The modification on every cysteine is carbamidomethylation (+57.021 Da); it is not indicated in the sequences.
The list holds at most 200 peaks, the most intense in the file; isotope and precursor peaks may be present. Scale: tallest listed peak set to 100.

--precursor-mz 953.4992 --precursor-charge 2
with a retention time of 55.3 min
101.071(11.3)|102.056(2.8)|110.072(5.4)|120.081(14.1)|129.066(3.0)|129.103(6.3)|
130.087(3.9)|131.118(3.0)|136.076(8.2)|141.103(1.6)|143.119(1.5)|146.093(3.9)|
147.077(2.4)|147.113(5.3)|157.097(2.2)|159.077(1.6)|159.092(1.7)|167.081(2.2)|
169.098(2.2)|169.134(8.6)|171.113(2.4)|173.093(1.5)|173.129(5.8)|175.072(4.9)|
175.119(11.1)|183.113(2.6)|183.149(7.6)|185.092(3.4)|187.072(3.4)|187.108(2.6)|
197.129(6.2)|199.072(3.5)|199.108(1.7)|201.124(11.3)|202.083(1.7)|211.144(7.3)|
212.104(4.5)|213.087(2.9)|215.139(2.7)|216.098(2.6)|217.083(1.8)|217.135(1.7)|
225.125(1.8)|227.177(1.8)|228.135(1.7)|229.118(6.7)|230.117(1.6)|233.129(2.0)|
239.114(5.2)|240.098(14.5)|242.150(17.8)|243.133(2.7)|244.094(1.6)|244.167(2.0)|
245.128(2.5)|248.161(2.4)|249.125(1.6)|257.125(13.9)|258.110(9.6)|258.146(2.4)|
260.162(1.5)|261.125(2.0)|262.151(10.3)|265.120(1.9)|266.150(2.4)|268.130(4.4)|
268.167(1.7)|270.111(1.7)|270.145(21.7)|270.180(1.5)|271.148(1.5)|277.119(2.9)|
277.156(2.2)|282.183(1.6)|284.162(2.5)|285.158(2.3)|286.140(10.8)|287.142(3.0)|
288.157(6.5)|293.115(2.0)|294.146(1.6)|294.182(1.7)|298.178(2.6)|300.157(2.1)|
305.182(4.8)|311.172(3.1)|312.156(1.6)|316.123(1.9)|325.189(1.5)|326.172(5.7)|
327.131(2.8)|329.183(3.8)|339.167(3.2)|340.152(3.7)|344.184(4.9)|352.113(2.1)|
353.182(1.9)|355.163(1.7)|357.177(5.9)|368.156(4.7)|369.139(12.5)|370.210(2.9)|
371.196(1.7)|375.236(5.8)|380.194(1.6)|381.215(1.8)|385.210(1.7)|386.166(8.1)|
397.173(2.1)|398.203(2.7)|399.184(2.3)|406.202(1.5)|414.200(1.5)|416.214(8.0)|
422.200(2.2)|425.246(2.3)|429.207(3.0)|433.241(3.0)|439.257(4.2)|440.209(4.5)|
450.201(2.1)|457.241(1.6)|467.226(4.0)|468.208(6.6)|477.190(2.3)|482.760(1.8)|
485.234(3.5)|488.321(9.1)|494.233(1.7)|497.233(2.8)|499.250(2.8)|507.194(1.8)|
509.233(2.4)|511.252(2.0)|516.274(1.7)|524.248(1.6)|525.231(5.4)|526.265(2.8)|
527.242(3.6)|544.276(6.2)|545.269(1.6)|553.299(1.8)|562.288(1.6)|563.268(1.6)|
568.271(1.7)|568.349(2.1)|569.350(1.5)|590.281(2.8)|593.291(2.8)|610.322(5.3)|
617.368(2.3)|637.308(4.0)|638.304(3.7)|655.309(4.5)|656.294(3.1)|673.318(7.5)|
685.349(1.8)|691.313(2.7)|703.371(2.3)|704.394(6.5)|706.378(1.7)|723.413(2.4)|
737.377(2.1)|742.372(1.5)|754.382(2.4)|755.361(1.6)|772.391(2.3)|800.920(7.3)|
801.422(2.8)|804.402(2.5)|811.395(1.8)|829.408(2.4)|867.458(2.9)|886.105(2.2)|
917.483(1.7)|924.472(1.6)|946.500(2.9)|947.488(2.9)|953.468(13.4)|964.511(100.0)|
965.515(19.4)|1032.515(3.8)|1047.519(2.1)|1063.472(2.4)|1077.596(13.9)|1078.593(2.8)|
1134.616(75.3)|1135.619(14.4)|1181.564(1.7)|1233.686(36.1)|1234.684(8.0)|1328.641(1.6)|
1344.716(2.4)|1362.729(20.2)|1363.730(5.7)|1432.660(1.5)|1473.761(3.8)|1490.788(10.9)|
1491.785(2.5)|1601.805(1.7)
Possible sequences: {"SSIQQEVGLPYSELLSR": "99%"}
Calculated mass: 1904.9844 Da; Intensity explained: 69%; Backbone bonds with an ion: 15 of 16; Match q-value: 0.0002; Source protein: Eukaryotic translation initiation factor 2 subunit beta (SUI3, P09064); Taxon: Saccharomyces cerevisiae; Observed mass: 1904.984 Da
Assignments:
| m/z | ion |
|---|---|
| 175.12 | y(1) |
| 262.15 | y(2) |
| 375.24 | y(3) |
| 488.32 | y(4) |
| 617.37 | y(5) |
| 704.39 | y(6) |
| 867.46 | y(7) |
| 964.51 | y(8) |
| 482.76 | y(8) 2+ |
| 1077.60 | y(9) |
| 1134.62 | y(10) |
| 1233.69 | y(11) |
| 1362.73 | y(12) |
| 1490.79 | y(13) |
| 175.07 | b(2) |
| 288.16 | b(3) |
| 416.21 | b(4) |
| 544.28 | b(5) |
| 673.32 | b(6) |
| 772.39 | b(7) |
| 829.41 | b(8) |
| 245.13 | y(2)-NH3 |
| 946.50 | y(8)-H2O |
| 947.49 | y(8)-NH3 |
| 1344.72 | y(12)-H2O |
| 1473.76 | y(13)-NH3 |
| 737.38 | y(13)-NH3 2+ |
| 800.92 | y(14)-H2O 2+ |
| 270.15 | b(3)-H2O |
| 398.20 | b(4)-H2O |
| 399.18 | b(4)-NH3 |
| 526.27 | b(5)-H2O |
| 527.24 | b(5)-NH3 |
| 655.31 | b(6)-H2O |
| 656.29 | b(6)-NH3 |
| 754.38 | b(7)-H2O |
| 755.36 | b(7)-NH3 |
| 811.40 | b(8)-H2O |
| 924.47 | b(9)-H2O |
| 147.08 | a(2) |
| 260.16 | a(3) |
| 129.10 | internal VG-CO |
| 143.12 | internal GL-CO |
| 157.10 | internal VG |
| 171.11 | internal GL |
| 173.13 | internal SI-CO |
| 183.11 | internal SI-H2O |
| 183.15 | internal LP-CO |
| 199.07 | internal SE-H2O |
| 201.12 | internal SI |
| 211.14 | internal LP |
| 215.14 | internal EL-CO |
| 217.08 | internal SE |
| 225.13 | internal EL-H2O |
| 227.18 | internal LL |
| 229.12 | internal EV |
| 233.13 | internal PY-CO |
| 240.10 | internal QE-H2O |
| 242.15 | internal IQ |
| 243.13 | internal EL |
| 257.13 | internal QQ |
| 258.11 | internal QE |
| 261.13 | internal PY |
| 268.13 | internal EVG-H2O |
| 268.17 | internal GLP |
| 270.18 | internal VGL |
| 286.14 | internal EVG |
| 311.17 | internal SIQ-H2O |
| 329.18 | internal SIQ |
| 339.17 | internal QEV-H2O |
| 357.18 | internal QEV |
| 368.16 | internal QQE-H2O |
| 370.21 | internal IQQ |
| 386.17 | internal QQE |
| 414.20 | internal QEVG |
| 457.24 | internal SIQQ |
| 485.23 | internal QQEV |
| 499.25 | internal IQQE |
| 590.28 | internal PYSEL |
| 703.37 | internal PYSELL |
| 101.07 | Q immonium |
| 102.06 | E immonium |
| 136.08 | Y immonium |
| 271.15 | b(3)-H2O M+1 |
| 287.14 | internal EVG M+1 |
| 801.42 | y(14)-H2O 2+ M+1 |
| 965.52 | y(8) M+1 |
| 1078.59 | y(9) M+1 |
| 1135.62 | y(10) M+1 |
| 1234.68 | y(11) M+1 |
| 1363.73 | y(12) M+1 |
| 1491.79 | y(13) M+1 |

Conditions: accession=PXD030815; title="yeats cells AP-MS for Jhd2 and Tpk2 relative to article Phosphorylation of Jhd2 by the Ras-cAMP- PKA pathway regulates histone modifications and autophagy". Species: Saccharomyces cerevisiae. Sample conditions: material: affinity-purified protein complexes from cell lysate; medium: YPD rich medium; time: grown to OD600 1.0; extract: anti-FLAG or IgG bead affinity purification, on-bead trypsin digest. The peptides result from digestion with trypsin. For these measurements the instrument was Q Exactive HF and fragmentation was done by HCD.